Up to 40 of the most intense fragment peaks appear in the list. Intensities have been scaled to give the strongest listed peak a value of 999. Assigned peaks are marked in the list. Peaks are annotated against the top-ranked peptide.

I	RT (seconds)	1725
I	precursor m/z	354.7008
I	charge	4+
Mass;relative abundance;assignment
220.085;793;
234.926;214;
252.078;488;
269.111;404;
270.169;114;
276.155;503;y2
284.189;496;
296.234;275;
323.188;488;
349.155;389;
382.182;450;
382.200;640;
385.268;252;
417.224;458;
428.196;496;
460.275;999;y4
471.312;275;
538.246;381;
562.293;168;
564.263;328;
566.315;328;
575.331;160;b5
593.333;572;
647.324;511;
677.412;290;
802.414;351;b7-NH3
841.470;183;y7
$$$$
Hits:
1) LNHPLLMHIAEK [highly likely]
Calculated monoisotopic mass: 1414.7755 Da
Precursor mass error: -1.0 ppm
Intensity explained: 20%
Backbone bonds with an ion: 3 of 11
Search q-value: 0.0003
Source protein: Carboxymethylenebutenolidase (CCNA_03874, A0A0H3CEA0)
Protein's organism: Caulobacter vibrioides
Residues the ladder does not order: L1-L5, L6-H8, I9-A10, E11-K12

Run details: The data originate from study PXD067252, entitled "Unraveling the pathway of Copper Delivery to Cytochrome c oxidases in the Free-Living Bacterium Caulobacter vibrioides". Taxon: Caulobacter vibrioides NA1000. Digest: trypsin. The instrument in this experiment was timsTOF Pro.